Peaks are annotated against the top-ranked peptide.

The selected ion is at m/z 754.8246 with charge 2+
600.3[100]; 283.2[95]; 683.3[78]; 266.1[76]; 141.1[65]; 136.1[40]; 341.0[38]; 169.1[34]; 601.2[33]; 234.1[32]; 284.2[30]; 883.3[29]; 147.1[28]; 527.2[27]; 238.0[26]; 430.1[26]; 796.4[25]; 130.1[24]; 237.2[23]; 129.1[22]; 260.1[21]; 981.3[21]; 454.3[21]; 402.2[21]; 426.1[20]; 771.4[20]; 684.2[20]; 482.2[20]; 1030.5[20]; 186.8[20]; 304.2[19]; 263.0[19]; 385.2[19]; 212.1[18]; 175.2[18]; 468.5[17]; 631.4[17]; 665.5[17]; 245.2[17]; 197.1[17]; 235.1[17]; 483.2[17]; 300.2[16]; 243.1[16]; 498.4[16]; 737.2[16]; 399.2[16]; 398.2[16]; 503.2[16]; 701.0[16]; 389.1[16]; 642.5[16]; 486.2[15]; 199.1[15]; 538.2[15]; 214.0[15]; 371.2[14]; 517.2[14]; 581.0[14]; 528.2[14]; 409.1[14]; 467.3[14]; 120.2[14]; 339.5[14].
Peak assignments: y5 600.3, b3-H3PO4 283.2, y6-H3PO4 683.3, b2-H3PO4 169.1, y5 isotope 601.2, y8-H3PO4 883.3, y1 147.1, b4-H3PO4 430.1, y7-H3PO4 796.4, y1-NH3 130.1, y1-H2O 129.1, y2 260.1, y8 981.3, y6-H3PO4 isotope 684.2, y9-H3PO4 1030.5, y2-NH3 243.1, y4 503.2, y3 389.1, y4-NH3 486.2, y3-H2O 371.2, b5-H3PO4 517.2, Imm-F 120.2
Peptide call: S(ph)VNFSLT(ph)PNEIK (0.95)
Theoretical neutral mass: 1507.6361 Da
Error: -1.0 ppm
Intensity explained: 43%
Source protein: Microtubule-associated protein 1B (Map1b, P14873)
Position in protein: 1271-1282
Observed mass: 1507.635 Da
Order taken from the database: S1-F4, S5-T7

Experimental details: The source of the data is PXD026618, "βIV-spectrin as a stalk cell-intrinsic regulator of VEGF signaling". Species sampled: Mus musculus. The sample: material: endothelial cells; extract: phosphopeptide enrichment, TiO2. The mass spectrometer used for acquisition was Orbitrap Fusion Lumos. Fragment masses are of low resolution, good to about 0.5 m/z.